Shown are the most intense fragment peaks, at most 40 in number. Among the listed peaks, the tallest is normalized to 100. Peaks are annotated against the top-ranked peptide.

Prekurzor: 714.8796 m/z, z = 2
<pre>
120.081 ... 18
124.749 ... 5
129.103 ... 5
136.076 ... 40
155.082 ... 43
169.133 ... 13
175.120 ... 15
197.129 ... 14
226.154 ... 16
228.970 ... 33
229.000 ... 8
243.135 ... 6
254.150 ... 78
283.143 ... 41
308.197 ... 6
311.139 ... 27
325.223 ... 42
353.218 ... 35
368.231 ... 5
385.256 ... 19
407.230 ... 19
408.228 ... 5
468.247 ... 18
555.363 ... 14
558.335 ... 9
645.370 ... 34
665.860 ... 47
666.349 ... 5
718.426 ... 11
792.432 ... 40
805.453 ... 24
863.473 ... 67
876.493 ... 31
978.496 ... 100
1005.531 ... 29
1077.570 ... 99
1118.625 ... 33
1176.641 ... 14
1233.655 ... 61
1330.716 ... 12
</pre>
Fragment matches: 120.081 -> imm F, 136.076 -> imm Y, 175.120 -> y1, 283.143 -> a2, 311.139 -> b2, 368.231 -> y3-NH3, 385.256 -> y3, 555.363 -> y5, 718.426 -> y6, 805.453 -> y7, 876.493 -> y8, 1005.531 -> y9, 1118.625 -> y10
Ranked matches:
- YFLEASYAVPLR | 0.99
Precursor mass error: -0.2 ppm
Share of listed intensity explained: 27%
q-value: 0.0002
Precursor neutral mass: 1427.745 Da
Order not fixed by the main ion series: Y1-F2, A8-V9, P10-L11

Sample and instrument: Recorded for this sample: organism: Metallosphaera javensis; material: whole cells; treatment: none (host monoculture). Digestion of the proteins employed trypsin. Fragmentation by HCD; spectra measured on Orbitrap Exploris 480.